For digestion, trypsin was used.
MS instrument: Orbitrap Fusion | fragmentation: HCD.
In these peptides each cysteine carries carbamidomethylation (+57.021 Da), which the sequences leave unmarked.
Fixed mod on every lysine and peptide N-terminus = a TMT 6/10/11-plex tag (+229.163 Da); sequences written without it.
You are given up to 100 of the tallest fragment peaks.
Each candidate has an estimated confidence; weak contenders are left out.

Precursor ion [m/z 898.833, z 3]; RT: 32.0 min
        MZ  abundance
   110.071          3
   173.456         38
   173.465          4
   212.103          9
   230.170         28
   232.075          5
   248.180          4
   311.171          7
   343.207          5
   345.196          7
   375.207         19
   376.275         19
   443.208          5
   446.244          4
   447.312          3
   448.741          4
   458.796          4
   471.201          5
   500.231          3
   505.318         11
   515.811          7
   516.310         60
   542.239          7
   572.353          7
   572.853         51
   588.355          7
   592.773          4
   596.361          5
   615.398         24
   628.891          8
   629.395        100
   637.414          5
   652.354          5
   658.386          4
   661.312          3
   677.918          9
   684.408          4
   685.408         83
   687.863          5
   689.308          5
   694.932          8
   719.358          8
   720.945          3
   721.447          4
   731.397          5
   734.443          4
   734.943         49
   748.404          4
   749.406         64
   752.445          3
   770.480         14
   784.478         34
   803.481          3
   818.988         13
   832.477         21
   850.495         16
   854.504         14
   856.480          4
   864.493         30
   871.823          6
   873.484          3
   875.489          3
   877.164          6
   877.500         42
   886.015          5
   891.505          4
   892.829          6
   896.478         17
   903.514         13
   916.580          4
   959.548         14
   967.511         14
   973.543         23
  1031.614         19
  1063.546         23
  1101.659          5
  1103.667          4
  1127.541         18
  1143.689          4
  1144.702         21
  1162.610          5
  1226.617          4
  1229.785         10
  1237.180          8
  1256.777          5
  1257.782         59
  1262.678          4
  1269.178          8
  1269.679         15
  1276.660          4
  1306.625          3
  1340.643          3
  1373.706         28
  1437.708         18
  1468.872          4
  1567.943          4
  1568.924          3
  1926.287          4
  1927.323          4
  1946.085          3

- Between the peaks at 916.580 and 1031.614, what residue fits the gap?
  The interval measures 115.034 and matches aspartate (D), residue mass 115.027.

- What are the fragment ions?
  internal PN = 212.10; intact tag = 230.17; internal CA = 232.08; internal PNV = 311.17; y4-CH4SO++ = 343.21; b1 = 345.20; y4++ = 375.21; y1 = 376.28; b2 = 446.24; y5++ = 448.74; b4++ = 458.80; internal PNVC = 471.20; y2 = 505.32; b5++ = 516.31; internal PNVCA = 542.24; b6++ = 572.85; y3-CH4SO = 588.36; b7++ = 629.40; y3 = 652.35; b8++ = 677.92; y4-CH4SO = 685.41; internal PNVCAF = 689.31; y10++ = 719.36; y4-H2O = 731.40; b9++ = 734.94; y4 = 749.41; b10++ = 784.48; y5-CH4SO = 832.48; b11++ = 864.49; precursor-CH4SO+++ = 877.50; b12-NH3++ = 891.51; precursor-H2O+++ = 892.83; y5 = 896.48; y6-CH4SO = 903.51; b4 = 916.58; y6 = 967.51; b13++ = 973.54; b5 = 1031.61; y7-CH4SO = 1063.55; y7 = 1127.54; b6 = 1144.70; y8-CH4SO = 1162.61; y8 = 1226.62; a7 = 1229.79; b7 = 1257.78; y9-CH4SO = 1276.66; y9 = 1340.64; y10-CH4SO = 1373.71; y10 = 1437.71; b9 = 1468.87; b10 = 1567.94; b13 = 1946.09

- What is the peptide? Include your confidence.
  - DTIKDLLPNVCAFPM(ox)EK (prob. 99%)

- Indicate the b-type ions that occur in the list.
  b1, b2, b4, b5, b6, b7, b8, b9, b10, b11 and b13.

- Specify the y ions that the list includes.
  y1, y2, y3, y4, y5, y6, y7, y8, y9 and y10.

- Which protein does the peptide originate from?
  Kunitz-type protease inhibitor 3 (SPINT3, P49223), residues 26 to 42.